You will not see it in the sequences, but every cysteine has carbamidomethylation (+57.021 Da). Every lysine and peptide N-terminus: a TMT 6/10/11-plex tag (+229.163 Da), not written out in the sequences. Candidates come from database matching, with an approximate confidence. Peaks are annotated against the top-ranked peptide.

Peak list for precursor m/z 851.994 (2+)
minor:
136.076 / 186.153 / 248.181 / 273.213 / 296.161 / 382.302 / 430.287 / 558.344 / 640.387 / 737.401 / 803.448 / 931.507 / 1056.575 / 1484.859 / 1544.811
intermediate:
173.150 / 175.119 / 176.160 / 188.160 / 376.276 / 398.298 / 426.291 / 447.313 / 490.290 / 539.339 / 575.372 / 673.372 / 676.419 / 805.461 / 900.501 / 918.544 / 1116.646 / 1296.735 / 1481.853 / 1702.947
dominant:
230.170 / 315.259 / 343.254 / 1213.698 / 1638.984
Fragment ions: 230.170 -> intact tag | 343.254 -> b1 | 1213.698 -> y9 | 315.259 -> a1 | 376.276 -> y1 | 426.291 -> b2-CH4SO | 490.290 -> b2 | 676.419 -> y4 | 447.313 -> y2 | 1116.646 -> y8 | 805.461 -> y5 | 1296.735 -> y10-CH4SO | 575.372 -> y3 | 918.544 -> y6 | 430.287 -> y2-NH3 | 558.344 -> y3-NH3 | 296.161 -> int PPT
Likeliest peptide: LM[Oxidation]PPTIETQAK
Certainty: 99%
Chemical formula: C70[13C]8H133N15[15N]2O22S; Intensity explained: 68%; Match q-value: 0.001; Observed mass: 1701.973 Da

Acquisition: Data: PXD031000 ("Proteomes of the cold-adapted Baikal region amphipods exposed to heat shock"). Conditions of this sample: organism: Eulimnogammarus verrucosus; material: whole body; mixed conditions: heat shock (24.6 °C, 24 h), control 6 °C before and after exposition, pooled reference. Proteolytic enzyme: trypsin. Mass spectrometer used: Q Exactive. Processing: isotope clusters collapsed and converted to charge 1; other peaks left as measured.